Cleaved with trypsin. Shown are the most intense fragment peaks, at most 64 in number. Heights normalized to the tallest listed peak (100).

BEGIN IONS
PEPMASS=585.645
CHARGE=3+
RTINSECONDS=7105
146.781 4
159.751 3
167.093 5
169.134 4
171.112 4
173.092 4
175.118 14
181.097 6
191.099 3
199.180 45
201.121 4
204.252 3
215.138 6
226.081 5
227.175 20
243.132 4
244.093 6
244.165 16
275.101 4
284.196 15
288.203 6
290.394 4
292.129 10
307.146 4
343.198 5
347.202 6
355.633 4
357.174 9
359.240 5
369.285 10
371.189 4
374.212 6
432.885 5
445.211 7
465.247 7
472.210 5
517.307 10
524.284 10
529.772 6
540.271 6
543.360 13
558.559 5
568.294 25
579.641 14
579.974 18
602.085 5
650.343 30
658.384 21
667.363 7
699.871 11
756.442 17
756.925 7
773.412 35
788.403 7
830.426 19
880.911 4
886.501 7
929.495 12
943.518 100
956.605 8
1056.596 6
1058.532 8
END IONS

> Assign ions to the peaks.
175.118 -> y1 | 226.081 -> b2-H2O | 244.093 -> b2 | 357.174 -> b3 | 374.212 -> y3 | 465.247 -> y7^2 | 529.772 -> y8^2 | 568.294 -> y4 | 579.641 -> precursor-H2O^3 | 579.974 -> precursor-NH3^3 | 650.343 -> y11^2 | 667.363 -> y5 | 699.871 -> y12^2 | 830.426 -> y6 | 929.495 -> y7 | 1058.532 -> y8

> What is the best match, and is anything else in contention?
QDLVGALEVYVH(+57.02)QAR (fairly confident, 90%)

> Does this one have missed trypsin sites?
Zero.